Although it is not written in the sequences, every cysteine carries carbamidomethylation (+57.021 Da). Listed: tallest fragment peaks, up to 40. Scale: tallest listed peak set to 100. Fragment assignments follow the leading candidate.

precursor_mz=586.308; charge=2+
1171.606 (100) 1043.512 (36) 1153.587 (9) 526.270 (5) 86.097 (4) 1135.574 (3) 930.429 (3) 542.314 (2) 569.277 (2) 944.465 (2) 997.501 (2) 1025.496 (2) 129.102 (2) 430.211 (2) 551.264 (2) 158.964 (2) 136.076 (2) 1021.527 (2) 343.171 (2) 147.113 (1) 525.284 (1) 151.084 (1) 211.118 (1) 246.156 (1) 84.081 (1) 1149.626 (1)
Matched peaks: 147.11 y1 +K, 944.47 y8, 343.17 b3 +ARD, 1025.50 b9, 129.10 y1-H2O, 211.12 b2-NH3, 997.50 a9, 1171.61 precursor, 84.08 Imm-K-NH3, 86.10 Imm-L/I, 136.08 Imm-Y
Candidate: ARDEAIAYLK and a sodium ion in place of a proton (+21.982 Da), position not fixed by the fragments
Est. probability: 0.40
Precursor neutral mass: 1170.601 Da

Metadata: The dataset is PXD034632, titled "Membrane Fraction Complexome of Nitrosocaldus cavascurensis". The sample was obtained from Candidatus Nitrosocaldus cavascurensis. Recorded for this sample: material: cell membrane fraction; medium: freshwater medium with 1 mM ammonium chloride and 1 mM pyruvate; setting: bioreactor batch culture at 68 °C, pH 7.0; extract: n-dodecyl-beta-D-maltoside solubilized membrane proteins, blue-native PAGE gel bands. Proteins were subjected to digestion with trypsin. Instrument = Q Exactive HF. These are deconvoluted peaks, so an ion of higher charge, the precursor included, can appear at its 1+ m/z.